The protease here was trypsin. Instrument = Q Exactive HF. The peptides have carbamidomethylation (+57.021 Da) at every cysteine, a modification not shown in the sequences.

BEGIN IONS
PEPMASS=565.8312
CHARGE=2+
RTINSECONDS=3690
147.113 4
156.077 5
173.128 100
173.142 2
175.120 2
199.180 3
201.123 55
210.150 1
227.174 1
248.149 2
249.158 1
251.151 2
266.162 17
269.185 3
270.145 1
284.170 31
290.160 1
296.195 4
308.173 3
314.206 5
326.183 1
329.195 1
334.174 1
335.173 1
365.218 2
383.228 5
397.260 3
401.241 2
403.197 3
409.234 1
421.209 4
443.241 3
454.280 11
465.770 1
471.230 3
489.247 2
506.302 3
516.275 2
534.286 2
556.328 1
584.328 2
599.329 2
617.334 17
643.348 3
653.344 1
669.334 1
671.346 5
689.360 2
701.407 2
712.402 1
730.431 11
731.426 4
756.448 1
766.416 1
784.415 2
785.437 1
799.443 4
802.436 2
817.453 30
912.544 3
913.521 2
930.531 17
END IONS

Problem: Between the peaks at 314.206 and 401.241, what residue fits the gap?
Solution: Spacing 87.035 -> serine (S), residue mass 87.032.

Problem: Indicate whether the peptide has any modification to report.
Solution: Nope.

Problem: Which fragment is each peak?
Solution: y1 147.11 | y2 284.17 | y3 397.26 | y4 454.28 | y5 617.33 | y6 730.43 | y7 817.45 | y7^2 409.23 | y8 930.53 | y8^2 465.77 | b2 201.12 | b3 314.21 | b4 401.24 | y2-18 266.16 | y7-18 799.44 | y8-18 912.54 | y8-17 913.52 | b3-18 296.20 | b4-18 383.23 | a2 173.13 | internal-LL-28 199.18 | internal-LL 227.17 | internal-IH 251.15 | internal-GIH 308.17 | internal-LYG 334.17 | internal-SLYG 421.21 | internal-YGIH 471.23

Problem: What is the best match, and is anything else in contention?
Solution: SLLSLYGIHK [99%]

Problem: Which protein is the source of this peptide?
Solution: Prostatic acid phosphatase (ACP3, P15309), residues 242 to 251.

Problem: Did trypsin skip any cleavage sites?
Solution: None were missed.

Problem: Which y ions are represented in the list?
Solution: y1, y2, y3, y4, y5, y6, y7 and y8.

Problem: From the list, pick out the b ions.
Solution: b2, b3 and b4.